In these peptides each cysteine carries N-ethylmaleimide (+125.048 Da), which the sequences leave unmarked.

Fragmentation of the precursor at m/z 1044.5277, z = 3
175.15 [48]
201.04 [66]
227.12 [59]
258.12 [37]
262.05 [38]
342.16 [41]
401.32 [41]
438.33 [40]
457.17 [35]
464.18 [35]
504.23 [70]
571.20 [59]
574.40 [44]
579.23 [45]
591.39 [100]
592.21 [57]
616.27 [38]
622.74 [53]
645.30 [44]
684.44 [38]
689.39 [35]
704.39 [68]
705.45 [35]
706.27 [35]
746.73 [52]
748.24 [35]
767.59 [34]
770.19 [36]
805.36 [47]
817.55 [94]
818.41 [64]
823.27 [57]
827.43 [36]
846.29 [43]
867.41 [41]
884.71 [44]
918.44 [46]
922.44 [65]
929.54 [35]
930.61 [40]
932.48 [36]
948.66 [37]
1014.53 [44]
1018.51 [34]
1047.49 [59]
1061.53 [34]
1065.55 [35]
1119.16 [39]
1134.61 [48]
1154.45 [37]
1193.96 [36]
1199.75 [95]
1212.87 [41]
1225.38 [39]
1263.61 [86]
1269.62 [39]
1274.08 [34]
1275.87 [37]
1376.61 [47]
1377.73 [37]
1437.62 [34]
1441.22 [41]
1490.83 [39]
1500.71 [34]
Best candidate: SIAEMGAYVSLLEYNNIEGM[Oxidation]ILLSELSR, confident, 99%
Chemical formula: C137H223N33O46S2
Matched intensity: 39%
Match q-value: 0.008
Neutral mass: 3130.561 Da
Residues whose order the peaks leave open: S1-I2, A3-Y8, S10-E13, Y14-N15, G19-M20, E25-L26
Assignments:
175.15 [48] y1
201.04 [66] b2
227.12 [59] none
258.12 [37] none
262.05 [38] y2
342.16 [41] none
401.32 [41] none
438.33 [40] none
457.17 [35] none
464.18 [35] none
504.23 [70] y4
571.20 [59] b6-H2O
574.40 [44] none
579.23 [45] none
591.39 [100] y5
592.21 [57] none
616.27 [38] none
622.74 [53] none
645.30 [44] none
684.44 [38] none
689.39 [35] none
704.39 [68] y6
705.45 [35] y6+i
706.27 [35] none
746.73 [52] none
748.24 [35] none
767.59 [34] none
770.19 [36] none
805.36 [47] b8-H2O
817.55 [94] y7
818.41 [64] y7+i
823.27 [57] b8
827.43 [36] none
846.29 [43] none
867.41 [41] none
884.71 [44] y15^2
918.44 [46] none
922.44 [65] b9
929.54 [35] none
930.61 [40] y8
932.48 [36] none
948.66 [37] none
1014.53 [44] none
1018.51 [34] none
1047.49 [59] none
1061.53 [34] none
1065.55 [35] none
1119.16 [39] none
1134.61 [48] y10
1154.45 [37] none
1193.96 [36] none
1199.75 [95] none
1212.87 [41] none
1225.38 [39] none
1263.61 [86] y11
1269.62 [39] none
1274.08 [34] none
1275.87 [37] none
1376.61 [47] y12
1377.73 [37] y12+i
1437.62 [34] none
1441.22 [41] none
1490.83 [39] y13
1500.71 [34] none

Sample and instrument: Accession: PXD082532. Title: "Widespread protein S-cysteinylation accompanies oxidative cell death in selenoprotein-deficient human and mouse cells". The study's record names Homo sapiens and Mus musculus. The sample: extract: in-gel tryptic digest. The protease used was trypsin. The spectra come from Orbitrap Fusion Lumos, and fragmentation was by HCD. Low-resolution MS/MS; allow 0.5 m/z on fragment masses.